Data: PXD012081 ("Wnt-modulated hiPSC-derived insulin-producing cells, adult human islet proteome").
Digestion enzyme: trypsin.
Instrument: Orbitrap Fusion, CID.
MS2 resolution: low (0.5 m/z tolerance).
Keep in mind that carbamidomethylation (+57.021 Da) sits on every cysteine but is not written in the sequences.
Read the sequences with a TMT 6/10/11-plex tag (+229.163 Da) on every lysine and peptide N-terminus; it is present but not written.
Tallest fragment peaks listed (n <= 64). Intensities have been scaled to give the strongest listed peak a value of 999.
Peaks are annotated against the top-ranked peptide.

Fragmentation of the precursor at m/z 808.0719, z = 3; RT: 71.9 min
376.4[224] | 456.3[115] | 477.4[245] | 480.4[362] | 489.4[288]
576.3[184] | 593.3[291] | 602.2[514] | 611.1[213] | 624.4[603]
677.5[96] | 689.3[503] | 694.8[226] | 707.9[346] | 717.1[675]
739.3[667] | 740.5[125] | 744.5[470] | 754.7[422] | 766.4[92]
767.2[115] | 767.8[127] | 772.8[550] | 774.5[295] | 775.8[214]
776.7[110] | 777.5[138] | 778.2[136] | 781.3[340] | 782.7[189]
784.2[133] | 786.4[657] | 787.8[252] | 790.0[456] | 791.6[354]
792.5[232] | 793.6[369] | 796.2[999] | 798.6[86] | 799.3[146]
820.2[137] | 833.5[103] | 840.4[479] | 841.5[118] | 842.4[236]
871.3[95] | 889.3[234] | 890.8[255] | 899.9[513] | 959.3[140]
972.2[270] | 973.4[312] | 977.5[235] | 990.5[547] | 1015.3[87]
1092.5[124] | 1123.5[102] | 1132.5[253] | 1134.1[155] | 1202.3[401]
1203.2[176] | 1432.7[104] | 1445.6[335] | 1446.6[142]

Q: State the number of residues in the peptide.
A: It has 17 residues.

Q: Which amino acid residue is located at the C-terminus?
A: Lysine (K).

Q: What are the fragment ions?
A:
376.4	y1 +K
477.4	y2 +T
624.4	y3 +F
739.3	y4 +D
840.4	y5 +T
977.5	y6 +H
489.4	y6^2+
1092.5	y7 +D
611.1	y8^2+ +Q
1432.7	y10 +PD
717.1	y10^2+
767.8	y11^2+ +T
576.3	b3 +GCE
689.3	b4 +L
889.3	b6 +IS
990.5	b7 +T
602.2	b9^2+ +PD
1445.6	b11 +QD
791.6	b12^2+ +H
842.4	b13^2+ +T
899.9	b14^2+ +D
973.4	b15^2+ +F
871.3	b6-18
833.5	b13-18^2+
890.8	b14-18^2+
740.5	y4 iso1
841.5	y5 iso1
1446.6	b11 iso1

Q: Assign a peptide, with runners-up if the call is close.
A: GCELISTPDQDHTDFTK
Conf.: 0.99

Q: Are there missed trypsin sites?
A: Zero missed sites.

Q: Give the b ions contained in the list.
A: b3, b4, b6, b7, b9, b11, b12, b13, b14 and b15.